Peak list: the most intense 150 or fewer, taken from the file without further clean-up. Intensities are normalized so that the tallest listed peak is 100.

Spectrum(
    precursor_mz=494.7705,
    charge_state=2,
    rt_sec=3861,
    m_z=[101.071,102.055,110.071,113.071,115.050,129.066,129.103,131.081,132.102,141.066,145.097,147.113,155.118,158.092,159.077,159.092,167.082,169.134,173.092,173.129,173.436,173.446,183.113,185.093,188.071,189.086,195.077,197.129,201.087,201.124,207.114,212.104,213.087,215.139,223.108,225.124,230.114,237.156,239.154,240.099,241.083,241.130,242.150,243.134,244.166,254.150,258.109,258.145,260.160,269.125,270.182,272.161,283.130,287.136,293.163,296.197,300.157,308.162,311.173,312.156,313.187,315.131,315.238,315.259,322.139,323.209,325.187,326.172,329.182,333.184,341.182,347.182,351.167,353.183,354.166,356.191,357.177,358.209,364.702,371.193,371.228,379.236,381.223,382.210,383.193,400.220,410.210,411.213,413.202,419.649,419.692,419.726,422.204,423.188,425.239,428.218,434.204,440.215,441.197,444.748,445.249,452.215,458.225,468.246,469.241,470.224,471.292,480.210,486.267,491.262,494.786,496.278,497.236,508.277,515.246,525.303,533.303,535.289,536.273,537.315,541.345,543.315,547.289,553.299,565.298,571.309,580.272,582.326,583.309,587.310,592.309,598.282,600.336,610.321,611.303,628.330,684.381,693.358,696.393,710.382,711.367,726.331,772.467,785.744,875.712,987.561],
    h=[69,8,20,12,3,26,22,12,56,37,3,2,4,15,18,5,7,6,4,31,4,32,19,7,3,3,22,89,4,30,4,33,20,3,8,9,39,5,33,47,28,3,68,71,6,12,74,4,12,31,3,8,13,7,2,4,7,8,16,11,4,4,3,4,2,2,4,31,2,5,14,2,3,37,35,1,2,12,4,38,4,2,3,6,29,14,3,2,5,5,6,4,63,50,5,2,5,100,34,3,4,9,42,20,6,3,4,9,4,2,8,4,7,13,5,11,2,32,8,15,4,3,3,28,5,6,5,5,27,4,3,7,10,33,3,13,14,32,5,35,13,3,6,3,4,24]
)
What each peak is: 101.07 is a1, 102.06 is immonium E, 132.10 is y1, 230.11 is a2, 240.10 is b2-H2O, 241.08 is b2-NH3, 242.15 is y2-H2O, 243.13 is y2-NH3, 254.15 is internal IGT-H2O, 258.11 is b2, 258.15 is internal SIG, 260.16 is y2, 269.13 is internal GTQ-H2O, 272.16 is internal IGT, 287.14 is internal GTQ, 353.18 is b3-H2O, 354.17 is b3-NH3, 371.19 is b3, 371.23 is internal ISIG, 400.22 is y4-H2O, 440.22 is b4-H2O, 441.20 is b4-NH3, 458.23 is b4, 543.32 is a5, 553.30 is b5-H2O, 571.31 is b5, 600.34 is y6-H2O, 610.32 is b6-H2O, 611.30 is b6-NH3, 628.33 is b6, 711.37 is b7-H2O
Proposed sequence: QEISIGTQI
Posterior probability: 99%
Other candidates: none close
Elemental formula: C42H73N11O16 | Theoretical neutral mass: 987.5237 Da | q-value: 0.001 | Protein: Pannexin-1 (PANX1, Q96RD7) | Taxon: Homo sapiens | Residues whose order the peaks leave open: Q1-E2

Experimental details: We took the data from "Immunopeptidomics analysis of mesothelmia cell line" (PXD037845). The biological material was derived from Homo sapiens. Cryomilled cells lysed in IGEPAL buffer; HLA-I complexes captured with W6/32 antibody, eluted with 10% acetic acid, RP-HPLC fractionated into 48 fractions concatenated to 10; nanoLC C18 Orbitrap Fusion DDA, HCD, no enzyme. The experiment did not involve protease digestion of the sample. MS instrument: Orbitrap Fusion.